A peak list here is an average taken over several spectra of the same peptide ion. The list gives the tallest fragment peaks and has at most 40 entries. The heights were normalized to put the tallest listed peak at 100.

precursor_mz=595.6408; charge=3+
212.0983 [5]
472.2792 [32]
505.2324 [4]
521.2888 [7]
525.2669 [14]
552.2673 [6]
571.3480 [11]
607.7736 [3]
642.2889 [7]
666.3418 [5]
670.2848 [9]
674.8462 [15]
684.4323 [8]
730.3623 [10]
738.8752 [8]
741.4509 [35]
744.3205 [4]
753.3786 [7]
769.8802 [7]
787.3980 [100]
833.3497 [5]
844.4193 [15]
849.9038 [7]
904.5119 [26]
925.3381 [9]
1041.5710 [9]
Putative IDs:
1. PNPQGSYHYGLVPVTR 99%
Calculated monoisotopic mass: 1783.9006 Da | Bond coverage: 10 of 15
Fragment assignments:
- 212.0983: b2
- 472.2792: y4
- 521.2888: y9²⁺
- 525.2669: y14³⁺
- 571.3480: y5
- 607.7736: b11²⁺
- 670.2848: internal PQGSYH
- 674.8462: y12²⁺
- 684.4323: y6
- 730.3623: y13-NH3²⁺
- 738.8752: y13²⁺
- 741.4509: y7
- 744.3205: b7
- 787.3980: y14²⁺
- 844.4193: y15²⁺
- 904.5119: y8
- 1041.5710: y9

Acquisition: The sample was obtained from Zea mays. The fragmentation method was CID.